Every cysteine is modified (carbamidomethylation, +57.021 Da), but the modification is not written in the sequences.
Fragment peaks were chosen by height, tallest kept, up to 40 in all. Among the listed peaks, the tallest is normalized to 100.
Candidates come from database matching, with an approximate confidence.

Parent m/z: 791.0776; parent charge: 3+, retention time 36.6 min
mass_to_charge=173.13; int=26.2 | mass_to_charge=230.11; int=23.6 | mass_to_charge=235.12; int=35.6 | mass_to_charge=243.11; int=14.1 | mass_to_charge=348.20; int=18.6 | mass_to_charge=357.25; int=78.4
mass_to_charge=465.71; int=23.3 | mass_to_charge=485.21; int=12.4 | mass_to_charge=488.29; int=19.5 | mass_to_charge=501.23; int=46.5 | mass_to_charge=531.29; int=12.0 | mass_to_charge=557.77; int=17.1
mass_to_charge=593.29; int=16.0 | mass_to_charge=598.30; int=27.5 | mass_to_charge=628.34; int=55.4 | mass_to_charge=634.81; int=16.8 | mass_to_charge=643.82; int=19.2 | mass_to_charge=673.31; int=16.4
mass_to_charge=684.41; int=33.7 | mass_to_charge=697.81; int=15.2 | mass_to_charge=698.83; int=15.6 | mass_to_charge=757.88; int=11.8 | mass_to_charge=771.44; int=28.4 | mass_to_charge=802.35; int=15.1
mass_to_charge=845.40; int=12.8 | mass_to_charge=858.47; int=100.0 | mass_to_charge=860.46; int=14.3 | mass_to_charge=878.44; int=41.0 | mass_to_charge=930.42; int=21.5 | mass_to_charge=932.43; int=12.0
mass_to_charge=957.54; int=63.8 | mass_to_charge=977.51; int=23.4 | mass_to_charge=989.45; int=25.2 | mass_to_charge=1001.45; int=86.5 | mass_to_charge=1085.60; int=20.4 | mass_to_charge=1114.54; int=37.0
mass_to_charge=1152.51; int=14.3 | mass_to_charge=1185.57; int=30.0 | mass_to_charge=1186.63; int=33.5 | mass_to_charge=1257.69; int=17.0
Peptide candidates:
  KGEASAEEQALATQVSSPVMPIK, secure
Mods: none; Chemical formula: C101H171N27O36S; Intensity explained: 65%; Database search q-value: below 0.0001; From protein: 60S ribosomal protein L13 (NEZAVI_LOCUS3535, A0A9P0E5P8); Organism: Nezara viridula; Precursor neutral mass: 2370.211 Da; Stretches of unproven order: K1-E7, P18-V19, P21-K23
Peak annotations:
  230.11 int(TQ)
  357.25 y3
  465.71 b9++
  488.29 y4
  501.23 b10++
  557.77 b11++
  593.29 b12++
  634.81 b13-H2O++
  643.82 b13++
  673.31 b7
  684.41 y6
  698.83 b14-H2O++
  771.44 y7
  802.35 b8
  858.47 y8
  930.42 b9
  957.54 y9
  1001.45 b10
  1085.60 y10
  1114.54 b11
  1185.57 b12
  1257.69 y12

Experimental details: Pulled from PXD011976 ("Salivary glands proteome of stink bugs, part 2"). The sample derives from Nezara viridula. Recorded for this sample: material: salivary glands; sex and stage: mature female; extract: soluble protein extract, trypsin digest. Protein digestion was performed with trypsin. Mass spectrometer: Q Exactive Plus.